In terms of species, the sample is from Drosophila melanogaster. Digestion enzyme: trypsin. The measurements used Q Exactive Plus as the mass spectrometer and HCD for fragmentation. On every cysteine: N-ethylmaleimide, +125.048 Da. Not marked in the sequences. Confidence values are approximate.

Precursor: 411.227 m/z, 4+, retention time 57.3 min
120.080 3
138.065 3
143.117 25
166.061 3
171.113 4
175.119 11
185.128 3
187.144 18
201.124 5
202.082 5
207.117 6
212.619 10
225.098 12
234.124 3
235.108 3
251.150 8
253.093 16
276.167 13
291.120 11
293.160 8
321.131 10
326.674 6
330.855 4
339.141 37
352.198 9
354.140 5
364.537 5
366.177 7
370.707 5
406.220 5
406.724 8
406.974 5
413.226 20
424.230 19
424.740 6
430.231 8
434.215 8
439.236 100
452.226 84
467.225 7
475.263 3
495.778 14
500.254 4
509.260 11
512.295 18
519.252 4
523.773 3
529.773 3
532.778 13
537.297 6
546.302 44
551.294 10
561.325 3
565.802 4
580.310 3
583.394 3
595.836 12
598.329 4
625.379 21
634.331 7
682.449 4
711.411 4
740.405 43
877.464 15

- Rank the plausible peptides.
  1. HSNIVTLHDIVHTR (very strong)

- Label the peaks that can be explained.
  {"y1": 175.12, "y2": 276.17, "y3": 413.23, "y3(2+)": 207.12, "y4": 512.30, "y5": 625.38, "y6": 740.41, "y6(2+)": 370.71, "y7": 877.46, "y7(2+)": 439.24, "y7(3+)": 293.16, "y8(2+)": 495.78, "y8(3+)": 330.86, "y9(2+)": 546.30, "y9(3+)": 364.54, "y10(2+)": 595.84, "b2": 225.10, "b3": 339.14, "b4": 452.23, "b5": 551.29, "b6(2+)": 326.67, "b9(2+)": 509.26, "b10(2+)": 565.80, "y7-18(2+)": 430.23, "y9-18(2+)": 537.30, "b3-18": 321.13, "b4-18": 434.22, "b6-18": 634.33, "b9-18(2+)": 500.25, "a4": 424.23, "precursor-18(4+)": 406.72, "precursor-17(4+)": 406.97, "internal VT": 201.12, "internal SN": 202.08, "internal LH": 251.15, "internal HD": 253.09, "internal TLH": 352.20, "internal LHD": 366.18, "internal TLHD": 467.23}

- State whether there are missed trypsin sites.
  Count: 0.

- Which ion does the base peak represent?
  The ion y7(2+) gives the peak at m/z 439.236; it corresponds to the last 7 residues (HDIVHTR), charge 2+.